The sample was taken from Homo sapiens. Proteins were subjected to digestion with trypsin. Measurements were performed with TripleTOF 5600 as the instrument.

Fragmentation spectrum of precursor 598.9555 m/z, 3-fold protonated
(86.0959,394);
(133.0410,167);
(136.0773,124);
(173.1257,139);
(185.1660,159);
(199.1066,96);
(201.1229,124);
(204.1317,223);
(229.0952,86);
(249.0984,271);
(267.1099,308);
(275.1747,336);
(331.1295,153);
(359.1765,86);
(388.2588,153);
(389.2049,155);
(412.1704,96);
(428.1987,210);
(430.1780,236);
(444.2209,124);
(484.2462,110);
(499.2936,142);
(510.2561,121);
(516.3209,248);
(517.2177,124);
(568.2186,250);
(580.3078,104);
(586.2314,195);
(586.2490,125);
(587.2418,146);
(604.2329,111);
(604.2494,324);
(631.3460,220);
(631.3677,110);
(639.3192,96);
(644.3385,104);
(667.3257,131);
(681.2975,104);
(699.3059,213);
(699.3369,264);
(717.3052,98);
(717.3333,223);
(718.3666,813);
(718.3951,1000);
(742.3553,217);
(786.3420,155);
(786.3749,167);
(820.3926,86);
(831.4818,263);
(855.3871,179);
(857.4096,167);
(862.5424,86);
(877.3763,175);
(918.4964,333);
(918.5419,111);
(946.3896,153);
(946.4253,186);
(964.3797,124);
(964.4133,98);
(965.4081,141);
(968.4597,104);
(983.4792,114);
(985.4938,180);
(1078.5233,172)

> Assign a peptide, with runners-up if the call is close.
EHYSSLC[+57.0215]SLSDQLAGK
P(correct): 99%
Next best: -

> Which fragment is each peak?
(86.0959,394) imm L/I;
(133.0410,167) unassigned;
(136.0773,124) imm Y;
(173.1257,139) unassigned;
(185.1660,159) unassigned;
(199.1066,96) unassigned;
(201.1229,124) internal SL;
(204.1317,223) y(2);
(229.0952,86) unassigned;
(249.0984,271) b(2)-H2O;
(267.1099,308) b(2);
(275.1747,336) y(3);
(331.1295,153) internal SDQ;
(359.1765,86) unassigned;
(388.2588,153) y(4);
(389.2049,155) unassigned;
(412.1704,96) b(3)-H2O;
(428.1987,210) unassigned;
(430.1780,236) b(3);
(444.2209,124) unassigned;
(484.2462,110) unassigned;
(499.2936,142) y(5)-NH3;
(510.2561,121) y(14) 3+;
(516.3209,248) y(5);
(517.2177,124) b(4);
(568.2186,250) unassigned;
(580.3078,104) unassigned;
(586.2314,195) b(5)-H2O;
(586.2490,125) unassigned;
(587.2418,146) unassigned;
(604.2329,111) b(5);
(604.2494,324) unassigned;
(631.3460,220) y(6);
(631.3677,110) unassigned;
(639.3192,96) unassigned;
(644.3385,104) unassigned;
(667.3257,131) unassigned;
(681.2975,104) unassigned;
(699.3059,213) b(6)-H2O;
(699.3369,264) unassigned;
(717.3052,98) unassigned;
(717.3333,223) b(6);
(718.3666,813) y(7);
(718.3951,1000) unassigned;
(742.3553,217) unassigned;
(786.3420,155) unassigned;
(786.3749,167) unassigned;
(820.3926,86) unassigned;
(831.4818,263) unassigned;
(855.3871,179) unassigned;
(857.4096,167) unassigned;
(862.5424,86) unassigned;
(877.3763,175) unassigned;
(918.4964,333) y(9);
(918.5419,111) unassigned;
(946.3896,153) b(8)-H2O;
(946.4253,186) unassigned;
(964.3797,124) b(8);
(964.4133,98) unassigned;
(965.4081,141) unassigned;
(968.4597,104) unassigned;
(983.4792,114) unassigned;
(985.4938,180) unassigned;
(1078.5233,172) y(10)